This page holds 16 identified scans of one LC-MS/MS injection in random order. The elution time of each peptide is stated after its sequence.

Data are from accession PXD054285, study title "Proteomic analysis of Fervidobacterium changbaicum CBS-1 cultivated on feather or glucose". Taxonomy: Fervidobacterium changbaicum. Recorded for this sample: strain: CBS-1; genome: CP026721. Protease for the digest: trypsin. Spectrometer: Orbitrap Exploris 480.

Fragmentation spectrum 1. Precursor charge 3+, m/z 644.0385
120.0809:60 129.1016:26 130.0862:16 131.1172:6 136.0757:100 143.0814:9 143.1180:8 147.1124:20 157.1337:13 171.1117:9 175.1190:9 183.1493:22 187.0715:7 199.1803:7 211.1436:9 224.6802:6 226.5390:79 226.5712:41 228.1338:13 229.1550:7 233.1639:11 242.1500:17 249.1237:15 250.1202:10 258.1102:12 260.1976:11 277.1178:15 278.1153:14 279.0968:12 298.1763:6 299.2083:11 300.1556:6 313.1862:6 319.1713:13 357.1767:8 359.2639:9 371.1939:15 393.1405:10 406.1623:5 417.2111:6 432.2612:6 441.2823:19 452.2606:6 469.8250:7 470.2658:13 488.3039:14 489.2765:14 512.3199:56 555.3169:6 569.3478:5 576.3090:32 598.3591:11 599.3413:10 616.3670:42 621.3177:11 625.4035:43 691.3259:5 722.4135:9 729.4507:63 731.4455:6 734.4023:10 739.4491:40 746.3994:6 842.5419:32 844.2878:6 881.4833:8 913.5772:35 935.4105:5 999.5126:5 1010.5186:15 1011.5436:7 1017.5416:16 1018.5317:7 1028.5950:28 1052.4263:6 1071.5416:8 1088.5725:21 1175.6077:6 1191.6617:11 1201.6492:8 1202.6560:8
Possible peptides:
#1 KAVAAAINYDALIQEVLK (0.99)
Peaks accounted for: y1 +K at 147.11, y2 +L at 260.20, y3 +V at 359.26, y4 +E at 488.30, y5 +Q at 616.37, y6 +I at 729.45, y7 +L at 842.54, y8 +A at 913.58, y9 +D at 1028.60, y10 +Y at 1191.66, b3 +KAV at 299.21, b5 +AA at 441.28, b6 +A at 512.32, b7 +I at 625.40, b8 +N at 739.45, b10 +YD at 1017.54, b11 +A at 1088.57, b12 +L at 1201.65, y1-H2O at 129.10, y1-NH3 at 130.09, y5-H2O at 598.36, y5-NH3 at 599.34, b8-NH3 at 722.41, b10-H2O at 999.51, b11-NH3 at 1071.54, internal-AA at 143.08, internal-AV-CO at 143.12, internal-AV at 171.11, internal-DA at 187.07, internal-IN at 228.13, internal-IQ at 242.15, internal-NY-CO at 250.12, internal-QE at 258.11, internal-NY at 278.12, internal-YD at 279.10, internal-DAL at 300.16, internal-AVAA at 313.19, internal-QEV at 357.18, internal-IQE at 371.19, internal-NYD at 393.14, Y immonium at 136.08, b12 isotope at 1202.66
Eluted at 95.6 min

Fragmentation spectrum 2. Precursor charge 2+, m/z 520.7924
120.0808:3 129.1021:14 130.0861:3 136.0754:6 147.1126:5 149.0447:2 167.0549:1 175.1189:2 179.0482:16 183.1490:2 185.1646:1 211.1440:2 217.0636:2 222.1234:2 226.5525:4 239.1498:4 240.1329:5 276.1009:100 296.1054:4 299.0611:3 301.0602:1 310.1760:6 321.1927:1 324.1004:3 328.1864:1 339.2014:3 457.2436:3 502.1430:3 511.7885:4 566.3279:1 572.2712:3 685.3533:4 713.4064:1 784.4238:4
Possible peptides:
#1 QKVIDFYK (0.99)
Peaks accounted for: y1 +K at 147.11, y2 +Y at 310.18, y3 +F at 457.24, y4 +D at 572.27, y5 +I at 685.35, y6 +V at 784.42, y1-H2O at 129.10, y1-NH3 at 130.09, b2-H2O at 239.15, b2-NH3 at 240.13, b3-NH3 at 339.20, b5-H2O at 566.33, precursor-H2O 2+ at 511.79, internal-VID at 328.19, F immonium at 120.08, Y immonium at 136.08
Eluted at 37.0 min

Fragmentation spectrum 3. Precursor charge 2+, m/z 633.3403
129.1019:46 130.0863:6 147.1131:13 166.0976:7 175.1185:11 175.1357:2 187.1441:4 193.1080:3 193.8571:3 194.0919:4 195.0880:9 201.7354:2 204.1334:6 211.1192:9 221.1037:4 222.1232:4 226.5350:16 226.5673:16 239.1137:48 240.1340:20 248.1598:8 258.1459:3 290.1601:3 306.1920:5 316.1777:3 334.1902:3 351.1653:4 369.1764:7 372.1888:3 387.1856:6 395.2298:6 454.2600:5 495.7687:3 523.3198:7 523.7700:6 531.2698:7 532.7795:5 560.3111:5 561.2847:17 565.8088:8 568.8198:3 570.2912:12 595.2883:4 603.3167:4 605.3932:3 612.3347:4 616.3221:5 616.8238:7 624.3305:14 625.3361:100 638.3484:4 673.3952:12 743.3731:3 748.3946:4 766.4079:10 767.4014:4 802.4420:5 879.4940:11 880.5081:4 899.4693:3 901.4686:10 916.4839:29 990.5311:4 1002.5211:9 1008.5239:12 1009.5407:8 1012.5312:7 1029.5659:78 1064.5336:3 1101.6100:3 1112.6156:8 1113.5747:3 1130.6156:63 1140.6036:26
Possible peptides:
#1 EKEIQDKFTK (0.99)
Peaks accounted for: y1 +K at 147.11, y2 +T at 248.16, y3 +F at 395.23, y4 +K at 523.32, y5 +D at 638.35, y6 +Q at 766.41, y7 +I at 879.49, y8 +E at 1008.52, y9 2+ +K at 568.82, b2 +EK at 258.15, b3 +E at 387.19, b6 2+ +IQD at 372.19, y1-H2O at 129.10, y1-NH3 at 130.09, y6-H2O at 748.39, y8-H2O at 990.53, y8-H2O 2+ at 495.77, y9-NH3 2+ at 560.31, b2-H2O at 240.13, b3-H2O at 369.18, precursor-H2O 2+ at 624.33
Eluted at 16.9 min

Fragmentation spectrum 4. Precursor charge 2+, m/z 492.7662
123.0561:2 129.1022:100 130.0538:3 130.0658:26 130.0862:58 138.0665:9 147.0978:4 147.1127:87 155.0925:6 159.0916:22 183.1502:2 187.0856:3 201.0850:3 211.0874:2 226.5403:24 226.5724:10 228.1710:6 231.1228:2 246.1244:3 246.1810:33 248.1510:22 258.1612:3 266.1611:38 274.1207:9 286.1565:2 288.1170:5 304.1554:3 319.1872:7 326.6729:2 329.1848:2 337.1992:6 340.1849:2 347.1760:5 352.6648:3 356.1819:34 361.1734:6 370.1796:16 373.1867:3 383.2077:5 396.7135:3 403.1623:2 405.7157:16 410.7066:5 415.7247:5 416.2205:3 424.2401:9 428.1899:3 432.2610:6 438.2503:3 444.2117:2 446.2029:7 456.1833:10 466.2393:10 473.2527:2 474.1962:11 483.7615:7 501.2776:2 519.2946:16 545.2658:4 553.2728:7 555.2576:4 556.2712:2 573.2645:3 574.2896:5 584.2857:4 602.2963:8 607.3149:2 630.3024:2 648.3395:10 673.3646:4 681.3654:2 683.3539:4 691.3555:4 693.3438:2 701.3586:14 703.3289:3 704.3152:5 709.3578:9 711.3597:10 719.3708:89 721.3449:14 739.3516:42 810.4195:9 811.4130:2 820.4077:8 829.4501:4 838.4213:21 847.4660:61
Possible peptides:
#1 HKAESWVK (0.99)
Peaks accounted for: y1 +K at 147.11, y2 +V at 246.18, y3 +W at 432.26, y4 +S at 519.29, y5 +E at 648.34, y6 +A at 719.37, y7 +K at 847.47, y7 2+ at 424.24, b2 +HK at 266.16, b3 +A at 337.20, b4 +E at 466.24, b5 +S at 553.27, b6 +W at 739.35, b6 2+ at 370.18, b7 +V at 838.42, y1-H2O at 129.10, y1-NH3 at 130.09, y2-H2O at 228.17, y4-H2O at 501.28, y6-H2O at 701.36, y7-H2O at 829.45, y7-NH3 2+ at 415.72, b2-H2O at 248.15, b3-H2O at 319.19, b6-H2O at 721.34, b6-H2O 2+ at 361.17, b7-H2O at 820.41, b7-H2O 2+ at 410.71, a6 at 711.36, precursor-H2O 2+ at 483.76, internal-AE at 201.09, internal-SW-CO at 246.12, internal-WV-CO at 258.16, internal-SW at 274.12, internal-WV at 286.16, internal-AES at 288.12, internal-KAE at 329.18, internal-SWV at 373.19, internal-ESW at 403.16, internal-AESW at 474.20, W immonium at 159.09
Eluted at 14.2 min

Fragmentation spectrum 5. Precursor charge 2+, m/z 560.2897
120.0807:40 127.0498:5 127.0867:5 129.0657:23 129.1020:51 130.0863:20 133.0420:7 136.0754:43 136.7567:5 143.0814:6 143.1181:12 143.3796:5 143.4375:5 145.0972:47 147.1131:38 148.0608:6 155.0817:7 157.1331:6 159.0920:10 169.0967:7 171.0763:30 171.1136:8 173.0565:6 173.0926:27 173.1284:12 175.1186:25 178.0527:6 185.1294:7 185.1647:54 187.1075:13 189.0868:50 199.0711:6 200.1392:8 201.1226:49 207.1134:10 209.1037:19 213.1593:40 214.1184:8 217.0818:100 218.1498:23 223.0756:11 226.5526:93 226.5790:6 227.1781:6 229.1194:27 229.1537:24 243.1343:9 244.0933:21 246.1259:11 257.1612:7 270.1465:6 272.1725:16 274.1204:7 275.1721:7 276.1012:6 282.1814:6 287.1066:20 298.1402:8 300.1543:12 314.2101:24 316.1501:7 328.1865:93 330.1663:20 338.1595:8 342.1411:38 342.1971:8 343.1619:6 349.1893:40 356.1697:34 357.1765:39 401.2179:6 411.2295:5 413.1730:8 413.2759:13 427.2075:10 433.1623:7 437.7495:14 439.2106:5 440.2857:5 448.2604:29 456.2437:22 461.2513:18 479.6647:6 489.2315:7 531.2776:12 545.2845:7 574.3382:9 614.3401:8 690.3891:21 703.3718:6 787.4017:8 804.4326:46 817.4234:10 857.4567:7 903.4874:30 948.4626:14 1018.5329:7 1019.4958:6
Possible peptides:
#1 TDVNELVMAK (0.99)
Peaks accounted for: y1 +K at 147.11, y2 +A at 218.15, y3 +M at 349.19, y4 +V at 448.26, y6 +EL at 690.39, y7 +N at 804.43, y8 +V at 903.49, y9 +D at 1018.53, b2 +TD at 217.08, b3 +V at 316.15, y1-H2O at 129.10, y1-NH3 at 130.09, y2-H2O at 200.14, y2-NH3 at 201.12, y7-NH3 at 787.40, b2-H2O at 199.07, b3-H2O at 298.14, b4-NH3 at 413.17, a2 at 189.09, internal-VNE at 343.16, internal-NEL at 357.18, internal-VNEL at 456.24
Eluted at 51.2 min

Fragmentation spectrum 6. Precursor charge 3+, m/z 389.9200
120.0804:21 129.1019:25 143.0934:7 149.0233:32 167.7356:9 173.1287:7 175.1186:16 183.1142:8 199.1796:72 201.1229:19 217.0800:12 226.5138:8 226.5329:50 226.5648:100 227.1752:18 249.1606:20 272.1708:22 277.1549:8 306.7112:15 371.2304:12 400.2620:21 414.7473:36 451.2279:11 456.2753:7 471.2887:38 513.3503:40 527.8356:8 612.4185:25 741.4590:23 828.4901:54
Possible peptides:
#1 LLLSEVLKPR (0.99)
Peaks accounted for: y1 +R at 175.12, y2 +P at 272.17, y3 +K at 400.26, y4 +L at 513.35, y5 +V at 612.42, y5 2+ at 306.71, y6 +E at 741.46, y6 2+ at 371.23, y7 +S at 828.49, y7 2+ at 414.75, y8 2+ +L at 471.29, y9 2+ +L at 527.84, b2 +LL at 227.18, a2 at 199.18, internal-LS-CO at 173.13, internal-LS-H2O at 183.11, internal-LS at 201.12, internal-SE at 217.08
Eluted at 66.4 min

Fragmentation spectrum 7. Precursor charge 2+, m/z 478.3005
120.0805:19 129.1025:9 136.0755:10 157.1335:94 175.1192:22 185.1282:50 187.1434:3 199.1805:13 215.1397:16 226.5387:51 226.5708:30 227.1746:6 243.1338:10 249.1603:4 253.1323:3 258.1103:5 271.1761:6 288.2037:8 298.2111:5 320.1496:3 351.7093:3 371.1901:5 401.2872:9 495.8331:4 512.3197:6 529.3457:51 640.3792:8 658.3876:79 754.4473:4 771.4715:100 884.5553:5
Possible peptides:
#1 ALLEQIIR (0.99)
Peaks accounted for: y1 +R at 175.12, y2 +I at 288.20, y3 +I at 401.29, y4 +Q at 529.35, y5 +E at 658.39, y6 +L at 771.47, y7 +L at 884.56, b2 +AL at 185.13, b3 +L at 298.21, y2-NH3 at 271.18, y4-NH3 at 512.32, y5-H2O at 640.38, y6-NH3 at 754.45, a2 at 157.13, internal-LL-CO at 199.18, internal-LE-CO at 215.14, internal-LL at 227.17, internal-LE at 243.13, internal-EQ at 258.11, internal-LEQ at 371.19
Eluted at 69.8 min

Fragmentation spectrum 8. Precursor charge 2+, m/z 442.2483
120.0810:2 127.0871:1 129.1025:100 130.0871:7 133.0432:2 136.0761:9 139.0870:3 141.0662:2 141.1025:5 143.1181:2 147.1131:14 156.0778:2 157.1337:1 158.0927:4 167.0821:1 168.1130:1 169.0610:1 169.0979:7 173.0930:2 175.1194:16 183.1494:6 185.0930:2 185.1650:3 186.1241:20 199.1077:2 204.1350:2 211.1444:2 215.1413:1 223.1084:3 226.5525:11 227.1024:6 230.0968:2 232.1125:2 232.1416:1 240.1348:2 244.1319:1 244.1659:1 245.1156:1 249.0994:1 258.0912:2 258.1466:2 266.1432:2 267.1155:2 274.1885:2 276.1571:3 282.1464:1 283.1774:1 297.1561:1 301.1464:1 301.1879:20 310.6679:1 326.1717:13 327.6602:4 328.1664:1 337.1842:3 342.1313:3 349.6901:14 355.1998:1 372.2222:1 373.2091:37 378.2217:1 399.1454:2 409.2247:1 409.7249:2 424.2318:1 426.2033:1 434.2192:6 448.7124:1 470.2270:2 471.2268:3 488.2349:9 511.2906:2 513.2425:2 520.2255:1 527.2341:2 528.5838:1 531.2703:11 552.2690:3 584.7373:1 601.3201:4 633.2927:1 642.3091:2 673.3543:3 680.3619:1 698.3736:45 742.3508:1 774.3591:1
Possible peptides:
#1 GKPIDPEK (0.99)
Peaks accounted for: y1 +K at 147.11, y2 +E at 276.16, y3 +P at 373.21, y4 +D at 488.23, y5 +I at 601.32, y6 +P at 698.37, y6 2+ at 349.69, b2 +GK at 186.12, b3 +P at 283.18, b5 +ID at 511.29, y1-H2O at 129.10, y1-NH3 at 130.09, y2-H2O at 258.15, y3-H2O at 355.20, y4-H2O at 470.23, y6-H2O at 680.36, b2-H2O at 168.11, b2-NH3 at 169.10, internal-PID at 326.17, internal-DPE at 342.13, internal-PIDPE at 552.27
Eluted at 12.7 min

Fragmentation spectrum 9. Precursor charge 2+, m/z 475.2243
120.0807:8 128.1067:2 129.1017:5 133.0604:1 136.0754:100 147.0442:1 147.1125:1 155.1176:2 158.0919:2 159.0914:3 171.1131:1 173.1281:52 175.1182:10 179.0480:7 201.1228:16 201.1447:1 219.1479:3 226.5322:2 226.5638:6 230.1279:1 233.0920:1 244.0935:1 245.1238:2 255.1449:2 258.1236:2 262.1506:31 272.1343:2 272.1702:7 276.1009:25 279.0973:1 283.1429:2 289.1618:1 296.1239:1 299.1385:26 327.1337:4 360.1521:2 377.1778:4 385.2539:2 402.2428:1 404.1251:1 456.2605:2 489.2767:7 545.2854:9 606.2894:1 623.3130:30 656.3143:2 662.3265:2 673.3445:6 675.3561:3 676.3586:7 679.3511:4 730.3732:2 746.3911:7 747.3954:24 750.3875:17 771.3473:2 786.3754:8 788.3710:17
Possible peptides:
#1 YYFVDSR (0.98)
Peaks accounted for: y1 +R at 175.12, y2 +S at 262.15, y3 +D at 377.18, y5 +FV at 623.31, y6 +Y at 786.38, b2 +YY at 327.13, y1-NH3 at 158.09, y2-NH3 at 245.12, y3-NH3 at 360.15, y5-NH3 at 606.29, a2 at 299.14, F immonium at 120.08, Y immonium at 136.08
Eluted at 47.2 min

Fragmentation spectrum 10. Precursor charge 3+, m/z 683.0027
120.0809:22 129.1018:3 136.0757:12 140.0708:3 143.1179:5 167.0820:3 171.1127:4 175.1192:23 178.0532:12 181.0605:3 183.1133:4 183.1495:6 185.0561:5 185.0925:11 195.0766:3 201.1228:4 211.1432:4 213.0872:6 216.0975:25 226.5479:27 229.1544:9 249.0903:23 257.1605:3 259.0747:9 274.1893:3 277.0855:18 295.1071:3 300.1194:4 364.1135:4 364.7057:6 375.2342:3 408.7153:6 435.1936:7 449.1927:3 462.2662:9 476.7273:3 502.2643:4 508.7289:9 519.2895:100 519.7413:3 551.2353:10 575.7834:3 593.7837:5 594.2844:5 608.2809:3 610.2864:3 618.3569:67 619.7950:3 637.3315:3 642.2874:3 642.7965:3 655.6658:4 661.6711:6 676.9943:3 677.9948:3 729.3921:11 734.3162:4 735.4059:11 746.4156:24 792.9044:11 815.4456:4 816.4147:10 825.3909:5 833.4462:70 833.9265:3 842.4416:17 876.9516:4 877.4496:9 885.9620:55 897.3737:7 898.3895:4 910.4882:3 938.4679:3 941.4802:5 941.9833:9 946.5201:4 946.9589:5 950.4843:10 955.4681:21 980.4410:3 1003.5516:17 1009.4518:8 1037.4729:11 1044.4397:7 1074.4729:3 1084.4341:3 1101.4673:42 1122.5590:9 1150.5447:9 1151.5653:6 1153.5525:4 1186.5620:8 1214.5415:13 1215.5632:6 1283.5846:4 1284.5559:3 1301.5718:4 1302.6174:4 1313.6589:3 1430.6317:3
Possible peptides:
#1 M(ox)ESVDRYFGISQVGSTVR (0.99)
Peaks accounted for: y1 +R at 175.12, y2 +V at 274.19, y3 +T at 375.23, y4 +S at 462.27, y5 +G at 519.29, y6 +V at 618.36, y7 +Q at 746.42, y8 +S at 833.45, y9 +I at 946.52, y10 +G at 1003.55, y12 +YF at 1313.66, y13 2+ +R at 735.41, y14 2+ +D at 792.90, y15 2+ +V at 842.44, y16 2+ +S at 885.96, y17 2+ +E at 950.48, b2 +M(ox)E at 277.09, b3 +S at 364.11, b6 +VDR at 734.32, b7 +Y at 897.37, b7 2+ at 449.19, b8 +F at 1044.44, b9 +G at 1101.47, b9 2+ at 551.24, b10 +I at 1214.54, b11 +S at 1301.57, y2-NH3 at 257.16, y5-NH3 at 502.26, y7-NH3 at 729.39, y7-H2O 2+ at 364.71, y8-H2O at 815.45, y8-NH3 at 816.41, y8-NH3 2+ at 408.72, y15-NH3 2+ at 833.93, y16-H2O 2+ at 876.95, y16-NH3 2+ at 877.45, y17-H2O 2+ at 941.48, y17-NH3 2+ at 941.98, b2-CH4SO at 213.09, b2-H2O at 259.07, b3-CH4SO at 300.12, b8-CH4SO at 980.44, b9-CH4SO at 1037.47, b9-NH3 at 1084.43, b10-CH4SO at 1150.54, b11-H2O at 1283.58, b11-NH3 at 1284.56, b11-H2O 2+ at 642.29, a2 at 249.09, a10 at 1186.56, precursor-CH4SO 3+ at 661.67, precursor-H2O 3+ at 676.99, internal-GI-CO at 143.12, internal-GI at 171.11, internal-IS-H2O at 183.11, internal-IS at 201.12, internal-SQ at 216.10, F immonium at 120.08, Y immonium at 136.08
Eluted at 63.7 min

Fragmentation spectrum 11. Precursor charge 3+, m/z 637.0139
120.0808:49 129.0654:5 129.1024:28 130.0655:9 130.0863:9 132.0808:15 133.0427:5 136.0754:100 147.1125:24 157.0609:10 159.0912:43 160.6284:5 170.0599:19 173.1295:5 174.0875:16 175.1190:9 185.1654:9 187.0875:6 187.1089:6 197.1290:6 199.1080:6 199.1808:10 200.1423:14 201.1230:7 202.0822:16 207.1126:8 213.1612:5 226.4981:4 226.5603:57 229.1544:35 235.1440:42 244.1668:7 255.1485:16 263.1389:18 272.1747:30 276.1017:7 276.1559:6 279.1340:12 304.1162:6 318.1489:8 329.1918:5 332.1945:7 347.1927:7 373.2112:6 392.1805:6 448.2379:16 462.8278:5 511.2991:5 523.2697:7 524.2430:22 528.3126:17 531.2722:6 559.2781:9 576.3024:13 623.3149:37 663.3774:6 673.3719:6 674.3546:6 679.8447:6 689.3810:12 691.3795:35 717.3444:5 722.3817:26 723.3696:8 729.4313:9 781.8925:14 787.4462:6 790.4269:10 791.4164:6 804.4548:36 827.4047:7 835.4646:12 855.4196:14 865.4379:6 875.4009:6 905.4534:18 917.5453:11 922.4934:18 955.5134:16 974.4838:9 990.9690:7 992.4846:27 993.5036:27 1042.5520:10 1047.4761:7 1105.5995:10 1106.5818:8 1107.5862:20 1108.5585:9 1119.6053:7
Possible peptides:
#1 KAINTYILSDTLQTAEK (0.99)
Peaks accounted for: y1 +K at 147.11, y2 +E at 276.16, y3 +A at 347.19, y4 +T at 448.24, y5 +Q at 576.30, y6 +L at 689.38, y7 +T at 790.43, y8 +D at 905.45, y9 +S at 992.48, b2 +KA at 200.14, b5 +INT at 528.31, b6 +Y at 691.38, b7 +I at 804.45, b8 +L at 917.55, b10 +SD at 1119.61, y1-H2O at 129.10, y1-NH3 at 130.09, y2-NH3 2+ at 130.07, y5-NH3 at 559.28, y9-H2O at 974.48, b6-H2O at 673.37, b6-NH3 at 674.35, b7-NH3 at 787.45, b13-H2O 2+ at 722.38, a6 at 663.38, Y immonium at 136.08
Apparently also in the isolation window: NSFGFGGHNASLVVGRYE [z=3] - b2 at 202.08, y4 at 524.24, y5 at 623.31, y7 at 835.46, y8 at 922.49
Eluted at 64.3 min

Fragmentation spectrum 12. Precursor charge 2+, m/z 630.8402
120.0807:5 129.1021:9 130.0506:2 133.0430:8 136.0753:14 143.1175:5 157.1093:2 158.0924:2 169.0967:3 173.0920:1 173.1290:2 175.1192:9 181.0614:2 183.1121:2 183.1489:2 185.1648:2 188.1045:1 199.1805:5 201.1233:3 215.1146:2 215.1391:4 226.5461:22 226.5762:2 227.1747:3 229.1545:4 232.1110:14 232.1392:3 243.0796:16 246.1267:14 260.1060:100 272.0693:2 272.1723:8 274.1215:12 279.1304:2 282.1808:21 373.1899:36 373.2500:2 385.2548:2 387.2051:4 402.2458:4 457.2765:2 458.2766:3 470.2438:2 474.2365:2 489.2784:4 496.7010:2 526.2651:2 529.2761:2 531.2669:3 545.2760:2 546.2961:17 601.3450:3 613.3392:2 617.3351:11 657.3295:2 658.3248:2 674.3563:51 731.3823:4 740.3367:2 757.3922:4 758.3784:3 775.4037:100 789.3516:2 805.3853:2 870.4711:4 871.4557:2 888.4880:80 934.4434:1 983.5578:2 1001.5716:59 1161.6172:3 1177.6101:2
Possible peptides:
#1 VC(cam)IITGAGSGIGR (0.99)
Peaks accounted for: y1 +R at 175.12, y2 +G at 232.14, y4 +GI at 402.25, y5 +S at 489.28, y6 +G at 546.30, y7 +A at 617.34, y8 +G at 674.36, y9 +T at 775.40, y10 +I at 888.49, y11 +I at 1001.57, b2 +VC(cam) at 260.11, b3 +I at 373.19, y1-H2O at 157.11, y1-NH3 at 158.09, y2-NH3 at 215.11, y6-NH3 at 529.28, y8-NH3 at 657.33, y9-H2O at 757.39, y9-NH3 at 758.38, y10-H2O at 870.47, y10-NH3 at 871.46, y11-H2O at 983.56, a2 at 232.11, internal-II-CO at 199.18, internal-IT at 215.14, internal-II at 227.17, internal-C(cam)I-CO at 246.13, internal-C(cam)I at 274.12, internal-C(cam)II at 387.21, C(cam) immonium at 133.04
Eluted at 51.6 min

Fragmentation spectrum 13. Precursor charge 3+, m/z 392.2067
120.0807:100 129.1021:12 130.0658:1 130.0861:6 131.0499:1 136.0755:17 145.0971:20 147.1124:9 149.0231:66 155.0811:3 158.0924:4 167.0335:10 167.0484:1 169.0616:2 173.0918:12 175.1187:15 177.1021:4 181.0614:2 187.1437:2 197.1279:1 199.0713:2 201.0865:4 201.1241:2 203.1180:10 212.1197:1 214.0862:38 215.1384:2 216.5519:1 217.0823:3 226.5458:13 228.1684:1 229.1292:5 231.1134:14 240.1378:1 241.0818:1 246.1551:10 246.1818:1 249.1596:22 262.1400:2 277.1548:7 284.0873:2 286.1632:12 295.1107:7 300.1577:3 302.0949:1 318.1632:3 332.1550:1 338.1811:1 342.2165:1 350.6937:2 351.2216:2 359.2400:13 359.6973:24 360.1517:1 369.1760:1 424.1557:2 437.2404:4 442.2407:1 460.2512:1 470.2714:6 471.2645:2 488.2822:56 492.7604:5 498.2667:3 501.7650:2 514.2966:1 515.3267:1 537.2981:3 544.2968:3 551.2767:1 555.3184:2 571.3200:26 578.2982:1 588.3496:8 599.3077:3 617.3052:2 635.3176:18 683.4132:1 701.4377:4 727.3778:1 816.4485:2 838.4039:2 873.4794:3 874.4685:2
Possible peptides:
#1 TAEGDIGRLDK (0.99)
Peaks accounted for: y1 +K at 147.11, y2 +D at 262.14, y5 +GRL at 588.35, y6 +I at 701.44, y6 2+ at 351.22, y7 +D at 816.45, y8 +G at 873.48, y8 2+ at 437.24, y9 2+ +E at 501.77, b2 +TA at 173.09, y1-H2O at 129.10, y1-NH3 at 130.09, y4-NH3 at 514.30, y5-NH3 at 571.32, y5-NH3 2+ at 286.16, y6-H2O at 683.41, y6-H2O 2+ at 342.22, y9-H2O 2+ at 492.76, b2-H2O at 155.08, a2 at 145.10
Eluted at 23.7 min

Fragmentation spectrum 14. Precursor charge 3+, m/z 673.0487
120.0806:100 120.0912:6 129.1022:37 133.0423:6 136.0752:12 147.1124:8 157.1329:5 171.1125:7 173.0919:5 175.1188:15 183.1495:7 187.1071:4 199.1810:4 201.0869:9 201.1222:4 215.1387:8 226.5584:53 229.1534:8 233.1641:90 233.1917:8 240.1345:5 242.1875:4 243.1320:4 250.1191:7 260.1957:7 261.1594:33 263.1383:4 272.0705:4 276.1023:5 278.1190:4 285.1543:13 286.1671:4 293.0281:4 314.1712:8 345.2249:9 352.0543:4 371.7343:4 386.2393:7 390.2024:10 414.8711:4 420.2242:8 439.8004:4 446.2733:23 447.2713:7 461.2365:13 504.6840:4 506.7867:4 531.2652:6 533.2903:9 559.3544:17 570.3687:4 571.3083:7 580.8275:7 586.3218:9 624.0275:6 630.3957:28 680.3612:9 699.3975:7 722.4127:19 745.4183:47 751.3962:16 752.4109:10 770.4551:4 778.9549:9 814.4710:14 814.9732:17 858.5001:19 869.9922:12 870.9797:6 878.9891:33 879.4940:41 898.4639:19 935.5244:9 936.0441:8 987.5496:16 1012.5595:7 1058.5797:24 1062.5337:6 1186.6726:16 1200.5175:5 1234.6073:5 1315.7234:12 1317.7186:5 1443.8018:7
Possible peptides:
#1 FLEAIKEKAEIDALTGLR (0.99)
Peaks accounted for: y1 +R at 175.12, y3 +GL at 345.22, y4 +T at 446.27, y5 +L at 559.35, y6 +A at 630.40, y7 +D at 745.42, y8 +I at 858.50, y9 +E at 987.55, y10 +A at 1058.58, y11 +K at 1186.67, y12 +E at 1315.72, y13 +K at 1443.80, y13 2+ at 722.41, y14 2+ +I at 778.95, y15 2+ +A at 814.47, y16 2+ +E at 878.99, y17 2+ +L at 935.52, y17 3+ at 624.03, b2 +FL at 261.16, b3 +E at 390.20, b4 +A at 461.24, y16-H2O 2+ at 869.99, b9-H2O 2+ at 506.79, b10-H2O 2+ at 571.31, a2 at 233.16, internal-EA-CO at 173.09, internal-EA at 201.09, internal-LT at 215.14, internal-IK at 242.19, internal-LE at 243.13, internal-LEA at 314.17, internal-KEK at 386.24, F immonium at 120.08, y15 2+ isotope at 814.97, y16 2+ isotope at 879.49
Apparently also in the isolation window: LGNYFAFGSEIK [z=2] - y1 at 147.11, b2 at 171.11, y2 at 260.20, b3 at 285.15, y5 at 533.29, y6 at 680.36, y7 at 751.40, y8 at 898.46
Eluted at 77.5 min

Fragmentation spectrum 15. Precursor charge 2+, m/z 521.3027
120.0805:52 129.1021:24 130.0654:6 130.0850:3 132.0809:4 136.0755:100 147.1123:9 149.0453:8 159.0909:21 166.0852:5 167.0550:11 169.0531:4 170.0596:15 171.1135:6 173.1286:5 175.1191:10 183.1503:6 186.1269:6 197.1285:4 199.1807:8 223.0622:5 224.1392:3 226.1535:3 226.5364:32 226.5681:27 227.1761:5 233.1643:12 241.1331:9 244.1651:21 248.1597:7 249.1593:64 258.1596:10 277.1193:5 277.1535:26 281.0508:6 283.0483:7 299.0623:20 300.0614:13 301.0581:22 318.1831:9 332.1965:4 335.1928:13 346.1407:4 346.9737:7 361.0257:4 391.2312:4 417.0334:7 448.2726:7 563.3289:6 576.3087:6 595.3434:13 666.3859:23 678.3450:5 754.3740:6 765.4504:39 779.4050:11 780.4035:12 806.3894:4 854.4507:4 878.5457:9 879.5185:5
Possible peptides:
#1 YLVAFLSTK (0.99)
Peaks accounted for: y1 +K at 147.11, y2 +T at 248.16, y3 +S at 335.19, y4 +L at 448.27, y5 +F at 595.34, y6 +A at 666.39, y7 +V at 765.45, y8 +L at 878.55, b2 +YL at 277.15, y1-H2O at 129.10, y1-NH3 at 130.09, b5-H2O at 576.31, a2 at 249.16, internal-VA at 171.11, internal-VAF at 318.18, internal-AFL at 332.20, F immonium at 120.08, Y immonium at 136.08
Eluted at 76.0 min

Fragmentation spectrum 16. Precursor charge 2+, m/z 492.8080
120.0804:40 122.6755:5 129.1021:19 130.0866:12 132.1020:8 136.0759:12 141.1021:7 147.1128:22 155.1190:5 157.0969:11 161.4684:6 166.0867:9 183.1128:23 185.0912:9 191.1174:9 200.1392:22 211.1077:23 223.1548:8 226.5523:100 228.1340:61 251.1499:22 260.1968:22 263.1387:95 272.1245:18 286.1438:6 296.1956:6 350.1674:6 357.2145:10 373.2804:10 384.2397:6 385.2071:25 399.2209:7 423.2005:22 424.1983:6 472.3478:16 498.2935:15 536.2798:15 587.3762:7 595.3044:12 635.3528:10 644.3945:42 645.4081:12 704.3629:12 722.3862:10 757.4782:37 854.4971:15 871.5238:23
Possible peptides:
#1 LNIGDVLIK (0.99)
Peaks accounted for: y1 +K at 147.11, y2 +I at 260.20, y3 +L at 373.28, y4 +V at 472.35, y5 +D at 587.38, y6 +G at 644.39, y7 +I at 757.48, y8 +N at 871.52, b2 +LN at 228.13, y1-H2O at 129.10, y1-NH3 at 130.09, y8-NH3 at 854.50, b2-NH3 at 211.11, b6-NH3 at 595.30, a2 at 200.14, internal-GDV at 272.12, internal-IGDV at 385.21
Eluted at 76.5 min